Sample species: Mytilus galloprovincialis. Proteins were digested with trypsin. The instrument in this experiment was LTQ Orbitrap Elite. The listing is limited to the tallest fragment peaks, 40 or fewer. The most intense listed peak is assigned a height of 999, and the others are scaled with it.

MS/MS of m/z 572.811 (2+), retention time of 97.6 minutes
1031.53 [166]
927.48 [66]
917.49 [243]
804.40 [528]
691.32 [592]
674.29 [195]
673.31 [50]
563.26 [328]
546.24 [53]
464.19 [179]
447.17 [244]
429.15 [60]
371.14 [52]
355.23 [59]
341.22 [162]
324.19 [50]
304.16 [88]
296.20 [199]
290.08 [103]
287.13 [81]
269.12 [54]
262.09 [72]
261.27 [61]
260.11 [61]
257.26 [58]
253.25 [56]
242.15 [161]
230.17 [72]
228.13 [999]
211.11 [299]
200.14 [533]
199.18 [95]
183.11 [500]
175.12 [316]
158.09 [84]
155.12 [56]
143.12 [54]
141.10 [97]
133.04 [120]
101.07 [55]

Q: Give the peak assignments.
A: 175.12 y1; 304.16 y2; 464.19 y3; 563.26 y4; 691.32 y5; 804.40 y6; 917.49 y7; 1031.53 y8; 228.13 b2; 341.22 b3; 158.09 y1-NH3; 287.13 y2-NH3; 447.17 y3-NH3; 546.24 y4-NH3; 673.31 y5-H2O; 674.29 y5-NH3; 211.11 b2-NH3; 324.19 b3-NH3; 200.14 a2; 242.15 int. LQ; 260.11 int. VC[Carbamidomethyl]; 262.09 int. C[Carbamidomethyl]E-CO; 290.08 int. C[Carbamidomethyl]E; 355.23 int. LLQ; 101.07 imm Q; 133.04 imm C(cam)

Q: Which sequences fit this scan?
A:
#1 LNLLQVC[Carbamidomethyl]ER | confident, 99%

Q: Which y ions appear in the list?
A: y1, y2, y3, y4, y5, y6, y7 and y8.

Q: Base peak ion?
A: You are looking at b2 at m/z 228.13, which corresponds to the first 2 residues (LN), charge 1+.

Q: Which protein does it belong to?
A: Vinculin (MGAL_10B058989, A0A8B6BJ49), residues 871 to 879 (shared; other genes: 1).

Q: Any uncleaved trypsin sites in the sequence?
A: None.